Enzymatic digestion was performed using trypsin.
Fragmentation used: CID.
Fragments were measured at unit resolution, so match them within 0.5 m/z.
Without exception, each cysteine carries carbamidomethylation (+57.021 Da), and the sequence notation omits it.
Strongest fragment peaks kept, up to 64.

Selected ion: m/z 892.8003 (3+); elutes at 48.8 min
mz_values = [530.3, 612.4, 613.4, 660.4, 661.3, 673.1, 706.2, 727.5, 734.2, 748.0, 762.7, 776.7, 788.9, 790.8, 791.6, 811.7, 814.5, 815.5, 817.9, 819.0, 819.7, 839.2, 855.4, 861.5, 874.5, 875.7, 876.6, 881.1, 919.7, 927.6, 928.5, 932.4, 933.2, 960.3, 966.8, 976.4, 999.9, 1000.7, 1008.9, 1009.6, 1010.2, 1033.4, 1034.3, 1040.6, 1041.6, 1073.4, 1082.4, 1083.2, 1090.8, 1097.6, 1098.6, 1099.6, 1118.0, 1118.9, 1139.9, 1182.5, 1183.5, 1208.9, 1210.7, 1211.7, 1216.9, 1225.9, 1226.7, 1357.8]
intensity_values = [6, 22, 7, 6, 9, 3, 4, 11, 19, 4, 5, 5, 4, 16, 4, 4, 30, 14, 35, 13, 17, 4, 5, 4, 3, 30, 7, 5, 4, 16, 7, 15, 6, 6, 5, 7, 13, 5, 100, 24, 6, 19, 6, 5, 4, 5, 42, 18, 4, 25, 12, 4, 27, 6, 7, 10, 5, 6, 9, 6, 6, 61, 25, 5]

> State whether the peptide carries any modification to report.
No.

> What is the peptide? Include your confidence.
LISEAFPSHTVHFIGLLSDGGVHSR - 99%

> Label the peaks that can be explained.
612.4 -> y6; 613.4 -> y6 iso1; 660.4 -> b12²⁺; 661.3 -> b6; 727.5 -> y7; 734.2 -> b13²⁺; 748.0 -> y14²⁺; 790.8 -> b14²⁺; 814.5 -> y8; 815.5 -> y8 iso1; 817.9 -> y23³⁺; 875.7 -> b16²⁺; 927.6 -> y9; 928.5 -> y9 iso1; 932.4 -> b17²⁺; 960.3 -> y18²⁺; 1008.9 -> y19²⁺; 1033.4 -> b19²⁺; 1040.6 -> y10; 1041.6 -> y10 iso1; 1082.4 -> y20²⁺; 1097.6 -> y11; 1098.6 -> y11 iso1; 1118.0 -> y21²⁺; 1139.9 -> b22²⁺; 1182.5 -> y22²⁺ or b11; 1210.7 -> y12; 1211.7 -> y12 iso1; 1225.9 -> y23²⁺; 1357.8 -> y13

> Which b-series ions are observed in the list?
b6, b12, b13, b14, b16, b17, b19 and b22.

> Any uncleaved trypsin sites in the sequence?
Count: 0.

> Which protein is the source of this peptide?
phosphoglycerate mutase (2,3-diphosphoglycerate-independent) (CHLRE_06g272050v5, A8HVU5), residues 185 to 209 (not unique: other genes encoding it, 1).